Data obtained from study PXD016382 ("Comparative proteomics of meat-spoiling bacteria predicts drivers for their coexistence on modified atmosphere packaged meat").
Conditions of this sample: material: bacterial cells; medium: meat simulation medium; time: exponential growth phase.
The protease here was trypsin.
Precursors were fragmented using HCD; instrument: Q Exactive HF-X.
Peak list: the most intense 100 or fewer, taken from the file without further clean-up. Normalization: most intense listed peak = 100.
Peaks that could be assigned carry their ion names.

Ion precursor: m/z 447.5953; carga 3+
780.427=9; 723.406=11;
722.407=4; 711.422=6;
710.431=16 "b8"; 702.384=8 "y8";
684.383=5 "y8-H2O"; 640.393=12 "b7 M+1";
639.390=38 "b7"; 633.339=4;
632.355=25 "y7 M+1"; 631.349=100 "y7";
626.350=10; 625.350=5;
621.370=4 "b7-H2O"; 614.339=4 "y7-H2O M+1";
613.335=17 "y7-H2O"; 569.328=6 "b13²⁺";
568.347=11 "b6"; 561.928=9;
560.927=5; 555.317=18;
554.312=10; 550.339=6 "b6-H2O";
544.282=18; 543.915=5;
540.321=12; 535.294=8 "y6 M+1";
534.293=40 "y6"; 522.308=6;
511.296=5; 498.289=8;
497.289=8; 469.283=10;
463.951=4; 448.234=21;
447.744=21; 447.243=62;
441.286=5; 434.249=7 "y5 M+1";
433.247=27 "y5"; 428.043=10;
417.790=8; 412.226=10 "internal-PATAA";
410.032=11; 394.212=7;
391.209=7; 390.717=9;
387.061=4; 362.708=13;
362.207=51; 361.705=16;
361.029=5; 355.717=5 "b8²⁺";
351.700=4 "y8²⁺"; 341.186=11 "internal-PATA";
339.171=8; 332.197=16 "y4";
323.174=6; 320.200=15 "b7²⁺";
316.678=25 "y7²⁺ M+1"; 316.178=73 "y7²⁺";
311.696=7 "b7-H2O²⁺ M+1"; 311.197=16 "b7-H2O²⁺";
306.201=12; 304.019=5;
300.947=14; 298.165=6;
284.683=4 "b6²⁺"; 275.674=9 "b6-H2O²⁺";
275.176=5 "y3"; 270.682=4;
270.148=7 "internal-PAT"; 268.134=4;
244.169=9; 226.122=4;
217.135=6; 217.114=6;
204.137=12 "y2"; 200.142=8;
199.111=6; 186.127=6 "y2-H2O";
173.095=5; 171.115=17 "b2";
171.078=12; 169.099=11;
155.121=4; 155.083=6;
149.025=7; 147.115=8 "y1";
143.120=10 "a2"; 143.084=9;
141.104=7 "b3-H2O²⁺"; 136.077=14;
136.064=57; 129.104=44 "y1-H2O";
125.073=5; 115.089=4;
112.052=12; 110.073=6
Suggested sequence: VAKPATAAPTTGAGK (0.99)
Modified residues: none
Formula: C58H101N17O19
Matched intensity: 49%
Cleavages seen: 10 of 14
From protein: Translation initiation factor IF-2 (infB, A0AB35FX10)
Position in protein: 175-189
Precursor neutral mass: 1339.764 Da